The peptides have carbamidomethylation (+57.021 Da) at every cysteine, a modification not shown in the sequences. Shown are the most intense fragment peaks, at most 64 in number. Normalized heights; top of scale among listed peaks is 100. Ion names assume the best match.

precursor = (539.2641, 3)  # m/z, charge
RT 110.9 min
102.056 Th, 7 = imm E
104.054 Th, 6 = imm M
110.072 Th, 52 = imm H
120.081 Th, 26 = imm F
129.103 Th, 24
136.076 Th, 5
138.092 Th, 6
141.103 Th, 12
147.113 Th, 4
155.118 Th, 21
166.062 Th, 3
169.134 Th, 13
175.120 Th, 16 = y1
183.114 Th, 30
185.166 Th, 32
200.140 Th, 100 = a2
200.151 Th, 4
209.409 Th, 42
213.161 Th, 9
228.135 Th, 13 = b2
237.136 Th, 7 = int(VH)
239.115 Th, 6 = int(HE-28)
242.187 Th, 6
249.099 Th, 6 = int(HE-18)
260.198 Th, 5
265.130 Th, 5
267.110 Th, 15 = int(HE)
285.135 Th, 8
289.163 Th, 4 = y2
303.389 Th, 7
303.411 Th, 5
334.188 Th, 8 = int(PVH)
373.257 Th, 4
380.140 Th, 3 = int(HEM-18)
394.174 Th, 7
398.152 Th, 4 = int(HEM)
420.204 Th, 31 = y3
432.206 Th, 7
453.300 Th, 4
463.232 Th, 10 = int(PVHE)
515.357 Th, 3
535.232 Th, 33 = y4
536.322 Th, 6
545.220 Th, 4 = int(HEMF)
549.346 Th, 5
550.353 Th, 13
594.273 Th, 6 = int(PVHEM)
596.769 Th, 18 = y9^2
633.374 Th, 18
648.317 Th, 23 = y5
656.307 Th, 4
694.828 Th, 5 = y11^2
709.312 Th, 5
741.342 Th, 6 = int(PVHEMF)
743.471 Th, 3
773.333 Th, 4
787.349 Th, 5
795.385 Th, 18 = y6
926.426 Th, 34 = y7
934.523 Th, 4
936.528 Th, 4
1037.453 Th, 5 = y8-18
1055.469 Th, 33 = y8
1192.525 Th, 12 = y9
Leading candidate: NLPVHEMFLDMNR, 99%
Mods: none
Molecular formula: C70H110N20O20S2
Calculated monoisotopic mass: 1614.7647 Da
Mass error: +3.6 ppm
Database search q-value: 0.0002
Order not shown by the fragments: N1-L2, P3-V4

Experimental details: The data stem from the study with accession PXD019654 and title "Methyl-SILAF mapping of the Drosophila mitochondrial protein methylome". The sample was obtained from Drosophila melanogaster. Digestion was done with trypsin. Note that fragmentation was by HCD.